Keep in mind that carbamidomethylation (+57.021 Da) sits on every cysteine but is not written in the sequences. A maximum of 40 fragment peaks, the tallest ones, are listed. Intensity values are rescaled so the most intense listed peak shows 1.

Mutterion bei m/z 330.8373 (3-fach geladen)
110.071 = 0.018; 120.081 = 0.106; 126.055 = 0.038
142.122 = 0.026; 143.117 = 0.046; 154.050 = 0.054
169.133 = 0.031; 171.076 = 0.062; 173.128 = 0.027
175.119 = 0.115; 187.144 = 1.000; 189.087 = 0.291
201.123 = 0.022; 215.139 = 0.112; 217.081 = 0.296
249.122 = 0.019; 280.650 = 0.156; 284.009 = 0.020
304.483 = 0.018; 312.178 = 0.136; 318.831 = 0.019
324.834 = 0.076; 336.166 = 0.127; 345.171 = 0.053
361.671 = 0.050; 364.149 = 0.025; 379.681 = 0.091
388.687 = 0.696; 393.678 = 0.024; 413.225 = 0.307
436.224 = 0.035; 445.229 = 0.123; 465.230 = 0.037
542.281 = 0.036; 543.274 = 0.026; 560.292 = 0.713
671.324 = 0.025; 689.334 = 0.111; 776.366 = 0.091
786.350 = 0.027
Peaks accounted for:
* 175.119 = y1
* 312.178 = y2
* 413.225 = y3
* 560.292 = y4
* 280.650 = y4++
* 689.334 = y5
* 345.171 = y5++
* 776.366 = y6
* 388.687 = y6++
* 445.229 = y7++
* 215.139 = b2
* 542.281 = y4-H2O
* 671.324 = y5-H2O
* 336.166 = y5-H2O++
* 379.681 = y6-H2O++
* 436.224 = y7-H2O++
* 187.144 = a2
* 324.834 = p-H2O+++
* 173.128 = internal-LS-CO
* 189.087 = internal-SE-CO
* 201.123 = internal-LS
* 217.081 = internal-SE
* 249.122 = internal-FT
* 364.149 = internal-SEF
* 110.071 = imm(H)
* 120.081 = imm(F)
Peptide matches: {"TLSEFTHR": "near certain"}
Mods: none
Elemental formula: C43H67N13O14
Calculated monoisotopic mass: 989.4930 Da
Intensity explained: 91%
Bond coverage: 7 of 7
Protein's organism: Homo sapiens
Order taken from the database: none

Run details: Material from Homo sapiens was analysed. Frag. method: HCD.